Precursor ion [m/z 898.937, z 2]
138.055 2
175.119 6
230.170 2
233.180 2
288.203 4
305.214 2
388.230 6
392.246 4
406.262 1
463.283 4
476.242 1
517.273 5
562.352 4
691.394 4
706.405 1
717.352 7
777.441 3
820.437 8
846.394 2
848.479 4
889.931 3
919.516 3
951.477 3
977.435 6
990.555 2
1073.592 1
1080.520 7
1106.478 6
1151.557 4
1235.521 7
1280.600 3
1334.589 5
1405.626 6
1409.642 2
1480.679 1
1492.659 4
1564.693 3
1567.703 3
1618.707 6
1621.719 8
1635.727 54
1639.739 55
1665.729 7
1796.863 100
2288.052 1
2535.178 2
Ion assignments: y1 +R = 175.119, y4 +AAA = 388.230, y5 +E = 517.273, y7 +AE = 717.352, y8 +E = 846.394, y9 +M = 977.435, y10 +E = 1106.478, y11 +E = 1235.521, y12 +V = 1334.589, y13 +A = 1405.626, b1 +(+304.21)-S = 392.246, b2 +A = 463.283, b3 +V = 562.352, b4 +E = 691.394, b5 +E = 820.437, b6 +M = 951.477, b7 +E = 1080.520, b8 +A = 1151.557, b9 +E = 1280.600, b10 +E = 1409.642, b11 +A = 1480.679, parent-H2O 2+ = 889.931, parent = 1796.863, cleaved tag = 305.214
Rank 1: (+304.21)-SAVEEMEAEEAAAR
Assignment confidence: 0.99
PTMs: a TMTpro tag on the N-terminus
Explained intensity: 55%
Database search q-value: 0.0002
Source protein: Dickkopf WNT signaling pathway inhibitor 3 (Dkk3, A0ABK0L6Y5)
Protein positions: 67-80
Species: Rattus norvegicus
Neutral mass: 1795.859 Da
Order not shown by the fragments: none

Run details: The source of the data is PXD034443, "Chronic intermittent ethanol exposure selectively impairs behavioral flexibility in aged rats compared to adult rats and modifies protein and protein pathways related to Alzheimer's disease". Taxon: Rattus norvegicus. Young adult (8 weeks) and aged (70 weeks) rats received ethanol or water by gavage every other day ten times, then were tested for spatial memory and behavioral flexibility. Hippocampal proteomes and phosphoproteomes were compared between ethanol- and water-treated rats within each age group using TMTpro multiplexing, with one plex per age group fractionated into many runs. Sample details: material: hippocampus; time: aged (70 weeks old at start); tmt mix: ethanol gavage and water gavage rats; fraction: 22. The proteins had been digested by trypsin. These spectra were measured on Q Exactive HF.